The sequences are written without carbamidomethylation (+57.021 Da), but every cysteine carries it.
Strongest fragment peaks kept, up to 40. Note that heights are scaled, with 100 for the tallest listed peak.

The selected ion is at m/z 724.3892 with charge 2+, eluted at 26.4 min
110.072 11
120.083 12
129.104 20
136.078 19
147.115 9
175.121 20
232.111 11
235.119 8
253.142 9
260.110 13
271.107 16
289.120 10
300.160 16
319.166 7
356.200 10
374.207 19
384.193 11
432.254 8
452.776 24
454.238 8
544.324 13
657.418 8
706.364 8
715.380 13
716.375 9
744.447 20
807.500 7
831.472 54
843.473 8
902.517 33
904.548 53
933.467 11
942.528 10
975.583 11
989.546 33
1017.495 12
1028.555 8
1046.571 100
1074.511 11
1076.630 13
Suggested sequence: GSSGLGSASSIQAAVR, firm
PTMs: none
Elemental formula: C58H102N20O23
Theoretical neutral mass: 1446.7427 Da
Precursor error: +14.6 ppm
Matched intensity: 49%
Cleavages seen: 9 of 15
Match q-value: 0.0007
Organism: Homo sapiens
Observed mass: 1446.764 Da
Termini: one end was not made by the enzyme
Peak identities:
175.121 → y1
271.107 → b4-H2O
289.120 → b4
384.193 → b5-H2O
544.324 → y5
657.418 → y6
715.380 → parent-H2O++
744.447 → y7
831.472 → y8
902.517 → y9
989.546 → y10
1028.555 → y11-H2O
1046.571 → y11

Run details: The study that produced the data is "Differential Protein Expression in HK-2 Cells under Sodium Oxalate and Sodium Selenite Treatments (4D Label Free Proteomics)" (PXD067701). Sample organism: Homo sapiens. Recorded for this sample: strain: HK-2; material: cells. Digestion enzyme: trypsin. For these measurements the instrument was Q Exactive and fragmentation was done by HCD.